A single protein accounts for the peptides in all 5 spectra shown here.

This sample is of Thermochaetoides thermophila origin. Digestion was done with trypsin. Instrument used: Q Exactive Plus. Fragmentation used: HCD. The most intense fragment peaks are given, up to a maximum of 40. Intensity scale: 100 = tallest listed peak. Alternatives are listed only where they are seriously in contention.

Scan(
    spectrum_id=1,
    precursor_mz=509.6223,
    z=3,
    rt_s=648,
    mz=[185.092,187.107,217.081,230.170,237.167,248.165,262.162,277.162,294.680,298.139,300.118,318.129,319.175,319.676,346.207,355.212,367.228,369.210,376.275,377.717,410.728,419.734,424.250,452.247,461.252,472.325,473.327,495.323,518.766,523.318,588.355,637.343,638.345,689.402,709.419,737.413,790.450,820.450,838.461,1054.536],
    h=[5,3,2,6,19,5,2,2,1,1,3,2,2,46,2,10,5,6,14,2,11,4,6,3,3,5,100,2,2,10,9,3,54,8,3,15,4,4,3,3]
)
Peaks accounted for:
| m/z | ion |
|---|---|
| 376.275 | y1 +K[+229.1629] |
| 473.327 | y2 +P |
| 237.167 | y2²⁺ |
| 588.355 | y3 +D |
| 294.680 | y3²⁺ |
| 689.402 | y4 +T |
| 790.450 | y5 +T |
| 367.228 | b1 +[+229.1629]-H |
| 424.250 | b2 +G |
| 523.318 | b3 +V |
| 262.162 | b3²⁺ |
| 638.345 | b4 +D |
| 319.676 | b4²⁺ |
| 737.413 | b5 +V |
| 369.210 | b5²⁺ |
| 838.461 | b6 +T |
| 419.734 | b6²⁺ |
| 1054.536 | b8 +TD |
| 820.450 | b6-H2O |
| 410.728 | b6-H2O²⁺ |
| 461.252 | b7-H2O²⁺ |
| 518.766 | b8-H2O²⁺ |
| 495.323 | a3 |
| 709.419 | a5 |
| 217.081 | int. TD |
| 300.118 | int. TTD-H2O |
| 318.129 | int. TTD |
| 230.170 | tag ion |
Peptide: [+229.1629]-HGVDVTTDPK[+229.1629] (confidence 99%)

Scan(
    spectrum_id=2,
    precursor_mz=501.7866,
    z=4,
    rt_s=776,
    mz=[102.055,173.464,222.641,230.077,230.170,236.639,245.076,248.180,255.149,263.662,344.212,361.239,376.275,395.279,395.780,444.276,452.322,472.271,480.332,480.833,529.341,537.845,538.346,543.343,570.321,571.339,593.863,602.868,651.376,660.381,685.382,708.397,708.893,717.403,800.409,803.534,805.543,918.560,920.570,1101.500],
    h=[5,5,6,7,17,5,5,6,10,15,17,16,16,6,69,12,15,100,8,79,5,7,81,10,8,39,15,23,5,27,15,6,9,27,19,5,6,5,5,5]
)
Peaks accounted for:
| m/z | ion |
|---|---|
| 376.275 | y1 +K[+229.1629] |
| 395.780 | y3²⁺ +GK[+229.1629] |
| 452.322 | y4²⁺ +L |
| 480.833 | y5²⁺ +G |
| 538.346 | y6²⁺ +D |
| 602.868 | y7²⁺ +E |
| 660.381 | y8²⁺ +D |
| 717.403 | y9²⁺ +N |
| 344.212 | b1 +[+229.1629]-N |
| 472.271 | b2 +Q |
| 571.339 | b3 +V |
| 685.382 | b4 +N |
| 800.409 | b5 +D |
| 1101.500 | b8 +EDG |
| 529.341 | y6-H2O²⁺ |
| 593.863 | y7-H2O²⁺ |
| 651.376 | y8-H2O²⁺ |
| 708.397 | y9-H2O²⁺ |
| 708.893 | y9-NH3²⁺ |
| 444.276 | a2 |
| 543.343 | a3 |
| 230.077 | int. ND |
| 245.076 | int. DE |
| 102.055 | immonium E |
| 230.170 | tag ion |
Peptide: [+229.1629]-NQVNDEDGLGK[+229.1629]K[+229.1629] (confidence 99%)

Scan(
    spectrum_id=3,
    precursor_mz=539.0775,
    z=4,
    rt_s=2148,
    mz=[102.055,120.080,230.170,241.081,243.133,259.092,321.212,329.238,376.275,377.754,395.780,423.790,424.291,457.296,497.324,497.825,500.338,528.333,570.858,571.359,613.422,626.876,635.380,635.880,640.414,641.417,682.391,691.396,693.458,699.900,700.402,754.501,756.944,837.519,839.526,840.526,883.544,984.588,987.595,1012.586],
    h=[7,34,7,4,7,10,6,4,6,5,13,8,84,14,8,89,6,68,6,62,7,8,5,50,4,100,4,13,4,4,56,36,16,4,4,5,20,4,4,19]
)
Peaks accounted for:
| m/z | ion |
|---|---|
| 376.275 | y1 +K[+229.1629] |
| 395.780 | y3²⁺ +GK[+229.1629] |
| 424.291 | y4²⁺ +G |
| 497.825 | y5²⁺ +F |
| 571.359 | y6²⁺ +F |
| 635.880 | y7²⁺ +E |
| 700.402 | y8²⁺ +E |
| 756.944 | y9²⁺ +I |
| 329.238 | b1 +[+229.1629]-V |
| 457.296 | b2 +Q |
| 528.333 | b3 +A |
| 641.417 | b4 +L |
| 754.501 | b5 +I |
| 883.544 | b6 +E |
| 1012.586 | b7 +E |
| 626.876 | y7-H2O²⁺ |
| 691.396 | y8-H2O²⁺ |
| 500.338 | a3 |
| 613.422 | a4 |
| 984.588 | a7 |
| 241.081 | int. EE-H2O |
| 243.133 | int. IE |
| 259.092 | int. EE |
| 102.055 | immonium E |
| 120.080 | immonium F |
| 230.170 | tag ion |
Peptide: [+229.1629]-VQALIEEFFGGK[+229.1629]K[+229.1629] (confidence 99%)

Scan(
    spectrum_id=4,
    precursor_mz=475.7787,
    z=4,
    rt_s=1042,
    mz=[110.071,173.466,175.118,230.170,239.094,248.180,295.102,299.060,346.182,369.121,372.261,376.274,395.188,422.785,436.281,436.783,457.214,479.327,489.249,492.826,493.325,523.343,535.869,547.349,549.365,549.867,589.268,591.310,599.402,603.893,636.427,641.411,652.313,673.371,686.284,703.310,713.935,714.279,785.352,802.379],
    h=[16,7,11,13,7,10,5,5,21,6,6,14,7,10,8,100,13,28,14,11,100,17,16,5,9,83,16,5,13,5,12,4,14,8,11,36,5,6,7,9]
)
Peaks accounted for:
| m/z | ion |
|---|---|
| 175.118 | y1 +R |
| 346.182 | y3 +GN |
| 589.268 | y5 +DQ |
| 703.310 | y6 +N |
| 802.379 | y7 +V |
| 372.261 | b3²⁺ +[+229.1629]-GK[+229.1629]V |
| 436.783 | b4²⁺ +E |
| 493.325 | b5²⁺ +I |
| 549.867 | b6²⁺ +L |
| 599.402 | b7²⁺ +V |
| 713.935 | b9²⁺ +ND |
| 457.214 | y4-NH3 |
| 686.284 | y6-NH3 |
| 785.352 | y7-NH3 |
| 230.170 | tag ion |
Peptide: [+229.1629]-GK[+229.1629]VEILVNDQGNR (confidence 99%)

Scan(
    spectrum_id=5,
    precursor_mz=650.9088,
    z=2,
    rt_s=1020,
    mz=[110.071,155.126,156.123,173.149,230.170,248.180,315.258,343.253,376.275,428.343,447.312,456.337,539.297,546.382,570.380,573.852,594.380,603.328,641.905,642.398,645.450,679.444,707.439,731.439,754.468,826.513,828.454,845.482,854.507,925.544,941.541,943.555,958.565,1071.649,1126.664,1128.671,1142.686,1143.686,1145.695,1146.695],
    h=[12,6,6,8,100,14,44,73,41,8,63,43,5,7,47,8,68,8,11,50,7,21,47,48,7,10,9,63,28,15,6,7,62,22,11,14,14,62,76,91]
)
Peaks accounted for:
| m/z | ion |
|---|---|
| 376.275 | y1 +K[+229.1629] |
| 447.312 | y2 +A |
| 594.380 | y3 +F |
| 731.439 | y4 +H |
| 845.482 | y5 +N |
| 958.565 | y6 +I |
| 343.253 | b1 +[+229.1629]-I |
| 456.337 | b2 +I |
| 570.380 | b3 +N |
| 707.439 | b4 +H |
| 854.507 | b5 +F |
| 925.544 | b6 +A |
| 828.454 | y5-NH3 |
| 941.541 | y6-NH3 |
| 315.258 | a1 |
| 428.343 | a2 |
| 679.444 | a4 |
| 826.513 | a5 |
| 641.905 | precursor-H2O²⁺ |
| 642.398 | precursor-NH3²⁺ |
| 110.071 | immonium H |
| 230.170 | tag ion |
Peptide: [+229.1629]-IINHFAK[+229.1629] (confidence 99%)

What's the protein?
Endoplasmic reticulum chaperone BiP (CTHT_0044200, G0S916, Chaetomium thermophilum).

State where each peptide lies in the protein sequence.
GKVEILVNDQGNR (60-72), IINHFAK (272-278), HGVDVTTDPK (284-293), VQALIEEFFGGKK (381-393), NQVNDEDGLGKK (584-595).

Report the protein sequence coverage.
That is 55 of 664 residues, so 8%.